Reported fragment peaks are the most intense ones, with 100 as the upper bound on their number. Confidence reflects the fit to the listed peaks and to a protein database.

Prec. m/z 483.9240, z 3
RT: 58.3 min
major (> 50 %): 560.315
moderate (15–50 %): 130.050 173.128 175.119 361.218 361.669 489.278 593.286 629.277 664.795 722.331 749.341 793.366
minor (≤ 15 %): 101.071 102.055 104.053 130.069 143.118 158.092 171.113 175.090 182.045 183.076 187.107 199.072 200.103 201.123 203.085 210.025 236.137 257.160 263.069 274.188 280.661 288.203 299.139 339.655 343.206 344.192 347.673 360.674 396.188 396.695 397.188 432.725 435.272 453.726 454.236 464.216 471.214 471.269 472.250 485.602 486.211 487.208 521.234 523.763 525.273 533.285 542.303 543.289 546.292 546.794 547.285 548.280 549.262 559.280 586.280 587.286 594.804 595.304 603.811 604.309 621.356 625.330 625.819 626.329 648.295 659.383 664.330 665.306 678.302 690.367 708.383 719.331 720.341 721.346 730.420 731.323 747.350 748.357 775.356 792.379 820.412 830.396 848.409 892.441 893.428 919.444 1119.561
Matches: {"SLGTPIEAVAQSVR with a sodium ion in place of a proton (+21.982 Da); the site is not settled": "very likely, 90%"}
Protein match: Allophycocyanin alpha chain (apcA, Q01951)
Organism: Synechocystis sp.
Measured neutral mass: 1448.750 Da
Assignments:
Q immonium: 101.07
y(1)-NH3: 158.09
a(2): 173.13
y(1): 175.12
b(2): 201.12
y(4)-H2O++: 236.14
y(2)-NH3: 257.16
y(2): 274.19
y(5)++: 280.66
y(3)-H2O: 343.21
y(3)-NH3: 344.19
y(3): 361.22
y(4)-H2O: 471.27
y(4)-NH3: 472.25
y(4): 489.28
y(5)-H2O: 542.30
y(5)-NH3: 543.29
y(10)++: 546.29
y(5): 560.32
y(12)++: 625.33
y(6): 659.38
y(7): 730.42

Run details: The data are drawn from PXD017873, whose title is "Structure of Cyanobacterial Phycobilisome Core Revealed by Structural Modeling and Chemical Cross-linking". The sample derives from Synechocystis sp. PCC 6803 substr. GT-S. Conditions of this sample: treatment: BS3 chemical cross-linking. Protein cleavage by trypsin. The instrument in this experiment was Q Exactive HF.